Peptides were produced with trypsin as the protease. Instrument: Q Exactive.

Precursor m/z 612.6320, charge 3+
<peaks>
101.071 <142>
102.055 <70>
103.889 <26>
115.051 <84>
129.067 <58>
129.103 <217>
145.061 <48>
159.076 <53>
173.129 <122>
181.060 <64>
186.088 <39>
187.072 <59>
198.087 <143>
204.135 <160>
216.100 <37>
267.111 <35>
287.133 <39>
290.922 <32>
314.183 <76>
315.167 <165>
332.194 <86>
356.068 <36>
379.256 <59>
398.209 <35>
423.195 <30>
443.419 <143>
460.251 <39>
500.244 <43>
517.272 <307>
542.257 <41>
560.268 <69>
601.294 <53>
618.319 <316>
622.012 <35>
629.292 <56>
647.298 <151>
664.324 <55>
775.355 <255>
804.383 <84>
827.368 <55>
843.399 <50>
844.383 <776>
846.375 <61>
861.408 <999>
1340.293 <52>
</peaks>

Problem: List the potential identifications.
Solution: KGETSGSQSIGGETGQQGK
Confidence in the match: 99%

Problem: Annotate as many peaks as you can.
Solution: 101.071 (imm Q) | 102.055 (imm E) | 115.051 (internal GG) | 129.103 (y1-H2O) | 145.061 (internal SG) | 159.076 (internal TG) | 186.088 (internal GQ) | 187.072 (internal GE) | 198.087 (internal SQ-H2O) | 204.135 (y2) | 216.100 (internal SQ) | 287.133 (internal TGQ) | 314.183 (y3-H2O) | 315.167 (b3) | 332.194 (y3) | 398.209 (b4-H2O) | 460.251 (y4) | 500.244 (y5-NH3) | 517.272 (y5) | 542.257 (b6-H2O) | 560.268 (b6) | 601.294 (y6-NH3) | 618.319 (y6) | 629.292 (b7-H2O) | 647.298 (b7) | 775.355 (b8) | 804.383 (y8) | 843.399 (y9-H2O) | 844.383 (b9-H2O) | 861.408 (y9)

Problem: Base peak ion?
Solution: The peak at m/z 861.408 is y9: the last 9 residues (GGETGQQGK), charge 1+.